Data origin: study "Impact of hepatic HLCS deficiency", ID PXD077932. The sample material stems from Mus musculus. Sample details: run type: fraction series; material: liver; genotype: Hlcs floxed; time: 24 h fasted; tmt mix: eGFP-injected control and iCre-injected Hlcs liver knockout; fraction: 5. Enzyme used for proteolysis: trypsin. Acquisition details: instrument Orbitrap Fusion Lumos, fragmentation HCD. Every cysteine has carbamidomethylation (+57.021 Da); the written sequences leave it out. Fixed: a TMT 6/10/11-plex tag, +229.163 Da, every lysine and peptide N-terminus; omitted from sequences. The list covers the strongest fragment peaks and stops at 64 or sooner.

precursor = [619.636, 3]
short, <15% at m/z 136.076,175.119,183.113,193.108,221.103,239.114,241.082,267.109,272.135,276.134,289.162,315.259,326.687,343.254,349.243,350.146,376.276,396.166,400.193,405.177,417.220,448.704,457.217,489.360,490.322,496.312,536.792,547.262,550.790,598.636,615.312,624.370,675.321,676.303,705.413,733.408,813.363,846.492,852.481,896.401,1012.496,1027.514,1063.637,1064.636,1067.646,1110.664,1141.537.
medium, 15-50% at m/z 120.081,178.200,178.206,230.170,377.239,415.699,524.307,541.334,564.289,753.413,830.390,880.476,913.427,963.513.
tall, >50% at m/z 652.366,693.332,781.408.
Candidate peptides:
- FFQEVM(+15.99)HEFQNR, 99%
PTMs: oxidation on M6; Formula: C81[13C]4H122N21[15N]O23S; Calculated monoisotopic mass: 1855.8878 Da; Explained intensity: 76%; Backbone bonds with an ion: 11 of 11; Source protein: GTPase IMAP family member 4 (Gimap4, Q99JY3); Protein positions: 174-185; Species: Mus musculus; Order not fixed by the main ion series: none
Fragment assignments: 120.081 imm F, 175.119 y1, 230.170 cleaved tag, 239.114 int(HE-28), 267.109 int(HE), 272.135 y2-17, 276.134 int(FQ), 289.162 y2, 349.243 a1, 377.239 b1, 400.193 y3-17, 405.177 int(FQE), 415.699 y6^2, 417.220 y3, 496.312 a2, 524.307 b2, 547.262 y4-17, 564.289 y4, 624.370 a3, 652.366 b3, 675.321 y5-18, 676.303 y5-17, 693.332 y5, 753.413 a4, 781.408 b4, 813.363 y6-17, 830.390 y6, 852.481 a5, 880.476 b5, 913.427 y7-64, 963.513 b6-64, 1012.496 y8-64, 1027.514 b6, 1141.537 y9-64